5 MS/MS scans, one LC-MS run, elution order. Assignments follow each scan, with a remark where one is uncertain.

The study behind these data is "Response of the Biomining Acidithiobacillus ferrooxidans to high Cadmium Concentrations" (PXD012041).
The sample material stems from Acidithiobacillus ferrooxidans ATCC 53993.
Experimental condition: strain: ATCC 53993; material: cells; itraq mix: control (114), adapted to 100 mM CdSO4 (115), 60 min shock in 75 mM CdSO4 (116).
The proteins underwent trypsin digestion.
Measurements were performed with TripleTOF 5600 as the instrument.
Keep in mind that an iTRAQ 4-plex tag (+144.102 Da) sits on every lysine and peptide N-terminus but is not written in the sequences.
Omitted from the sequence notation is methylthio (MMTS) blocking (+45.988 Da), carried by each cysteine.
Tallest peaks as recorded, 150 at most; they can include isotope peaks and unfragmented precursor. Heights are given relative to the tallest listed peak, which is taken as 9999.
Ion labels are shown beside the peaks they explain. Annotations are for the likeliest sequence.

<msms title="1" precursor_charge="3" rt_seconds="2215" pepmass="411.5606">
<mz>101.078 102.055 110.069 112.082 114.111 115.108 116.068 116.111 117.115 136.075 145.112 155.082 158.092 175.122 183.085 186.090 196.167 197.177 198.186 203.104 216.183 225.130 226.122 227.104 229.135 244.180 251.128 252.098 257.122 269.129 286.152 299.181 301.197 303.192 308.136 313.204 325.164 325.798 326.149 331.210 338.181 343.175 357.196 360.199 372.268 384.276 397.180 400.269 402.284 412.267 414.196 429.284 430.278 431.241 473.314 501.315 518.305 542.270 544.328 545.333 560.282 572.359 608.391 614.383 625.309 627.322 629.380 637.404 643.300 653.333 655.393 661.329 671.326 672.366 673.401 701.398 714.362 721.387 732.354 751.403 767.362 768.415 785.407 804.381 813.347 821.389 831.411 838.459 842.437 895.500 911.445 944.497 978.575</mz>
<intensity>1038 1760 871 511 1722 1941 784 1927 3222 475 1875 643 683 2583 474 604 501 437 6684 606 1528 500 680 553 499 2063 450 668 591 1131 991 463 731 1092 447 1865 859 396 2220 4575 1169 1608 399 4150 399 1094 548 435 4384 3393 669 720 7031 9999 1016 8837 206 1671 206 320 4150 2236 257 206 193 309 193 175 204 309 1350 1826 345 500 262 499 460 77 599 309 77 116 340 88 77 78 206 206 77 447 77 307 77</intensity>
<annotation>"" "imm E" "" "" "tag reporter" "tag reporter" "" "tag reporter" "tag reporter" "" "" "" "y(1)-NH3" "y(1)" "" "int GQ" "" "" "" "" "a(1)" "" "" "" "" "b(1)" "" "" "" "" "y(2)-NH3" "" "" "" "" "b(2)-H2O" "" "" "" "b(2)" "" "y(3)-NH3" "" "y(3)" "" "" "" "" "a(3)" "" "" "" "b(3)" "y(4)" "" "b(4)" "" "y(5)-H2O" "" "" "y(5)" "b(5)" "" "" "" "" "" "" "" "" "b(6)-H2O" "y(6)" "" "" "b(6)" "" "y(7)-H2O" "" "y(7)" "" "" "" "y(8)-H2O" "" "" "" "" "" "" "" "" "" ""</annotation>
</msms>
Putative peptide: VSVAATEAGQR [very strong, 99%]

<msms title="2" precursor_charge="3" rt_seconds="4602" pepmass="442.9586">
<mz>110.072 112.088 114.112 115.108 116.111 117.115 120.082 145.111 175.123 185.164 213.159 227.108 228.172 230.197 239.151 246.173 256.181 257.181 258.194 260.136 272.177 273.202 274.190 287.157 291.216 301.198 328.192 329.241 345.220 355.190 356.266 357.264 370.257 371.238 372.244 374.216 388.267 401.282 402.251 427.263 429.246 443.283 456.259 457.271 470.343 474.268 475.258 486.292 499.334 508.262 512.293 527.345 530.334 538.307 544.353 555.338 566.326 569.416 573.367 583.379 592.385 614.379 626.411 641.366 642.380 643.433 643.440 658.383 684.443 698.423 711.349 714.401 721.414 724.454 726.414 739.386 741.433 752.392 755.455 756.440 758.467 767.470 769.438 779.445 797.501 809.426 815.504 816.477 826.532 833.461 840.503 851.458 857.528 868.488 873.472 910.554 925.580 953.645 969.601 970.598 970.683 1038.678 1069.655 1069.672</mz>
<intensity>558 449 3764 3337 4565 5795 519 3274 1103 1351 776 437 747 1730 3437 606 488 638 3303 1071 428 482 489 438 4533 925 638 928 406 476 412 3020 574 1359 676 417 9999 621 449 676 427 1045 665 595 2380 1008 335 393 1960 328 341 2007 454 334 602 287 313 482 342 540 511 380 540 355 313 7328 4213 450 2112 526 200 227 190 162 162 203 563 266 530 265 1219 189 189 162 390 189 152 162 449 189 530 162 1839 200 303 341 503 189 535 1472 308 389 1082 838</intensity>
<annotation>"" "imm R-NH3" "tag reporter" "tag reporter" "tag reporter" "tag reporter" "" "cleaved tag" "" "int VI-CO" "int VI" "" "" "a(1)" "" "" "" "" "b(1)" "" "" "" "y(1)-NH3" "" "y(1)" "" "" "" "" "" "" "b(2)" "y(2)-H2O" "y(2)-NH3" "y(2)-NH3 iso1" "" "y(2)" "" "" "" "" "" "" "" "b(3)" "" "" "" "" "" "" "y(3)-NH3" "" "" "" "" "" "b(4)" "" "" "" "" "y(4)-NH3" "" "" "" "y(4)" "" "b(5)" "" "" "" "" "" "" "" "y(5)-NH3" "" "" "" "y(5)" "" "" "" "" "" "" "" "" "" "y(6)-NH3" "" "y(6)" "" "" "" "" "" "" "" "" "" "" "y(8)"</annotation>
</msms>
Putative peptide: IVIVDVRPK [strong, 95%]; or IVLVDVRPK [very weak, 5%]
The sequence fits with Ile and with Leu.

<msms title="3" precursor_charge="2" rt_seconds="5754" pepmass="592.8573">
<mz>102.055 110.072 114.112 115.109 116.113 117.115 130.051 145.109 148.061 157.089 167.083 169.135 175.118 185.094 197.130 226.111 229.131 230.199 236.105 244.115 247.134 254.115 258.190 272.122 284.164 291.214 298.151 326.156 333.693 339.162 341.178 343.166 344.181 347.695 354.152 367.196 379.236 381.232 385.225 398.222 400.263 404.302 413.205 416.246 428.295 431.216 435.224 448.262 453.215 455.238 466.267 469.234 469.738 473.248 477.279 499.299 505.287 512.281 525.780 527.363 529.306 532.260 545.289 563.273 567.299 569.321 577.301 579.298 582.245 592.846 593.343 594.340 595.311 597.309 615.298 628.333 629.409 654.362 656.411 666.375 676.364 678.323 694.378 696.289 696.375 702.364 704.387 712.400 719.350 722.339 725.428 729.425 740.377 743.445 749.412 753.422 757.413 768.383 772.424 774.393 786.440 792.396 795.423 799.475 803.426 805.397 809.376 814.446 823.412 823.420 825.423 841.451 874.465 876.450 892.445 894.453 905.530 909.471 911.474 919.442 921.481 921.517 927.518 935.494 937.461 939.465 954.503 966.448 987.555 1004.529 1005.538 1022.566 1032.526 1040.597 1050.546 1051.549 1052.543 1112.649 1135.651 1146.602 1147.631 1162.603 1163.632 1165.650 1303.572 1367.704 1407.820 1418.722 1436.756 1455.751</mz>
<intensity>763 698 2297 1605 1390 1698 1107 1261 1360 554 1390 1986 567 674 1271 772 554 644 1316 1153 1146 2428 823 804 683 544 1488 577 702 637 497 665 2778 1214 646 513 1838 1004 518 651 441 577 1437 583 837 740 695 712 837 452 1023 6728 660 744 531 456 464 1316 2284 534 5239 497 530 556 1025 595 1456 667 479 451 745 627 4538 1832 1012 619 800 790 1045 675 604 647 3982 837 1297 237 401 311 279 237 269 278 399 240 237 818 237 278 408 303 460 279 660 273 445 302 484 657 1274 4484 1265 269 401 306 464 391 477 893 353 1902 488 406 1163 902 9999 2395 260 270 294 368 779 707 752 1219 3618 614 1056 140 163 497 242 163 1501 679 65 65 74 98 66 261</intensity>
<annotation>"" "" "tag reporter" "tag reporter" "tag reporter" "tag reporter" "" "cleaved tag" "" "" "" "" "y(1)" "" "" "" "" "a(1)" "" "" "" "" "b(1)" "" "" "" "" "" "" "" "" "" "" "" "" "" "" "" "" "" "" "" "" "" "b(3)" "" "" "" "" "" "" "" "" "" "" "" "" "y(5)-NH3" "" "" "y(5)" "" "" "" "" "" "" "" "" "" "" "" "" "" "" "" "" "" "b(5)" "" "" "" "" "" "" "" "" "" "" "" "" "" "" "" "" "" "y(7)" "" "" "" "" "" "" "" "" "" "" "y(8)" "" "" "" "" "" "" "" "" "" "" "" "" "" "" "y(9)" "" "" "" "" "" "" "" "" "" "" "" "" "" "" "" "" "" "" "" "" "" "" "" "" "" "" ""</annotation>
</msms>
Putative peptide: IIGIDPGSLR [strong, 90%]
Protein match: Crossover junction endodeoxyribonuclease RuvC (ruvC, A0A2W1K1D0)
Residues: 3-12

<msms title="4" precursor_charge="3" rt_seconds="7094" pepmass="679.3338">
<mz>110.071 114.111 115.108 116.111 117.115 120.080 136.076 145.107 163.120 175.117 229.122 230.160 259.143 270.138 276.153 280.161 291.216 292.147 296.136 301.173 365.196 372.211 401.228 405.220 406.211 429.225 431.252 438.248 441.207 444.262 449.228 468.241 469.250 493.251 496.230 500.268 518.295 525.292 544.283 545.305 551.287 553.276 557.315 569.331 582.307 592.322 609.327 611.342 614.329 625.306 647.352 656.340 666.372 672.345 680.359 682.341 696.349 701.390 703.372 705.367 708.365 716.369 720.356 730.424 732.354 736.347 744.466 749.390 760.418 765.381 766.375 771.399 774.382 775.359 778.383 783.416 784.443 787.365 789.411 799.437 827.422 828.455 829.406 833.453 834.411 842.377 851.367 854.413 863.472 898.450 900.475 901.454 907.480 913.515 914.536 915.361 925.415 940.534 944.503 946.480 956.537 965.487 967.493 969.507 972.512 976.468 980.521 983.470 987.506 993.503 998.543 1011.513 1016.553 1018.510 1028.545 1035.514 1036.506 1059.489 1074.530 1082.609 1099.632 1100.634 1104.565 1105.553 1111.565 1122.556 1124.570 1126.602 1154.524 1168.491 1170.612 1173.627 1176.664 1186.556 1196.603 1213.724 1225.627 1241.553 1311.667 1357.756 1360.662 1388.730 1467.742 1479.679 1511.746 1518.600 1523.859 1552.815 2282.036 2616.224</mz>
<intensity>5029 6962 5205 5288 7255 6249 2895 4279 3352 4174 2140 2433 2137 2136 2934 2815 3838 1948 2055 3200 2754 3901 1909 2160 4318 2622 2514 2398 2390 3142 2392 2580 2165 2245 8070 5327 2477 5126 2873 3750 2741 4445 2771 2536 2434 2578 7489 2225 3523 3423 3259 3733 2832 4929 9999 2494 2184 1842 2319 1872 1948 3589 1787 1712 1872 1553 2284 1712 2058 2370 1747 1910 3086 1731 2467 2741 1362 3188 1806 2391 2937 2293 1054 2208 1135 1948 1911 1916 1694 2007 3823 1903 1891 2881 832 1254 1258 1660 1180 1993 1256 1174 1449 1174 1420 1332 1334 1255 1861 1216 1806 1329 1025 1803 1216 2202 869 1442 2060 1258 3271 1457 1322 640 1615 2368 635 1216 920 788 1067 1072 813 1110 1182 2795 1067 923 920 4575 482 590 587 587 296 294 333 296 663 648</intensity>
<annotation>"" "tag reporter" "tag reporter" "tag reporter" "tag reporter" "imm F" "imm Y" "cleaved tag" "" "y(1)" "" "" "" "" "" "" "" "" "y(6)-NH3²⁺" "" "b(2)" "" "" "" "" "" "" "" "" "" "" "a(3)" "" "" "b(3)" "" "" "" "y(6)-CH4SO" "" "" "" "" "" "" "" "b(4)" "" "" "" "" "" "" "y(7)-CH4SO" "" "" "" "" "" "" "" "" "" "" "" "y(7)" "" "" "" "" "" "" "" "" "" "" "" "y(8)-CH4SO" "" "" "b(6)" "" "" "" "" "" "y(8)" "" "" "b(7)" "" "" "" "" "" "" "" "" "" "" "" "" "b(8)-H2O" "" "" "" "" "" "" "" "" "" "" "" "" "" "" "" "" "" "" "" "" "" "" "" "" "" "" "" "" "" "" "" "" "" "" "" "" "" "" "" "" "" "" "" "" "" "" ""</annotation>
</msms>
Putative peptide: YGMIAFASSLDQGGTM[Oxidation]AR [strong, 90%]
Protein match: Glutamyl-tRNA(Gln) amidotransferase subunit A (gatA, A0A2W1K098)
Residues: 200-217

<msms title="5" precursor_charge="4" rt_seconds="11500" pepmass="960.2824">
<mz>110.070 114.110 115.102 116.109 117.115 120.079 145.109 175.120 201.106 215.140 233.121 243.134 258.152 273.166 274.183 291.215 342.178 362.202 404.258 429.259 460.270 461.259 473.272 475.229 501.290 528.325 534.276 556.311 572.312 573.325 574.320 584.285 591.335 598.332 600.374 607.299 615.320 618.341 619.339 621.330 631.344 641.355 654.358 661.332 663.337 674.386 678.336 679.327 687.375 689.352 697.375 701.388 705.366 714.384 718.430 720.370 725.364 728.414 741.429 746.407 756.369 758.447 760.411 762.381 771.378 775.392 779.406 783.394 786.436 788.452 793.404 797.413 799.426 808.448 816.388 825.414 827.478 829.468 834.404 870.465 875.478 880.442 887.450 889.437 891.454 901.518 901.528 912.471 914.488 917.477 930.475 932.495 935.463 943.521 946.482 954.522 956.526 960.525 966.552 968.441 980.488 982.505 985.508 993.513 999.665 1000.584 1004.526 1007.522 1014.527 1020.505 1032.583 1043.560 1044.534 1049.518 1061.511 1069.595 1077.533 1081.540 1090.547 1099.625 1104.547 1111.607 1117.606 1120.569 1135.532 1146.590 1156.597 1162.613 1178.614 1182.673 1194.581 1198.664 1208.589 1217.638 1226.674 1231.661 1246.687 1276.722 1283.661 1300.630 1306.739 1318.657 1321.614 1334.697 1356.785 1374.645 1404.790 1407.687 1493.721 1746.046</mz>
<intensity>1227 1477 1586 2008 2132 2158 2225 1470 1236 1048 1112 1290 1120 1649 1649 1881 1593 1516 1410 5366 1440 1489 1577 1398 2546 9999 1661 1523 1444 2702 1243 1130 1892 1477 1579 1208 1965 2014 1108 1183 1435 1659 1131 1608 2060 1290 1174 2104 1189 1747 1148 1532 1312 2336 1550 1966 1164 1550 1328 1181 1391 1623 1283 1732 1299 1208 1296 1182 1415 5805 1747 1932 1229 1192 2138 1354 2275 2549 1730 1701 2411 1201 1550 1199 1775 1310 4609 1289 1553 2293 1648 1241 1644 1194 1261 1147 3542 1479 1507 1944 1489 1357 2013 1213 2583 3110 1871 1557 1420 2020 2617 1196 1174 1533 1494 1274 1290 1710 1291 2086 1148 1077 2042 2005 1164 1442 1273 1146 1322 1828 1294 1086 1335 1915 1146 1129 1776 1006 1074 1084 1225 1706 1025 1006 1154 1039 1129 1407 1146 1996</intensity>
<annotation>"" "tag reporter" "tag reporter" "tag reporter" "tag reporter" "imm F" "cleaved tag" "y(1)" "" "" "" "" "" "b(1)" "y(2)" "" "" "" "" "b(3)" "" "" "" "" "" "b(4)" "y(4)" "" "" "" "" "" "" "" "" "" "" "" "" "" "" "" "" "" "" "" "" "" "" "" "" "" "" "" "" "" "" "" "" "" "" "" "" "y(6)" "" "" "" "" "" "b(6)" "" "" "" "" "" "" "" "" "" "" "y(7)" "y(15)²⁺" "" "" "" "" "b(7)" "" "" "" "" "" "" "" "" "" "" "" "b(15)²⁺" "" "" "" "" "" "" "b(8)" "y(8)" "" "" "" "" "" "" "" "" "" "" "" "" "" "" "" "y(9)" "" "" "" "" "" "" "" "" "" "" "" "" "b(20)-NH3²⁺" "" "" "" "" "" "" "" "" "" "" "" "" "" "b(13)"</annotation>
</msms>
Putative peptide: QVGVPYIVVFLNKADM[Oxidation]VDDAELLELVEMEVR [moderate, 80%]; or QVGVPYIVVFLNKADMVDDAELLELVEM[Oxidation]EVR [very weak, 5%]
The site of the modification is ambiguous.
Protein match: Elongation factor Tu (tuf, A0A179BLI9)
Residues: 125-155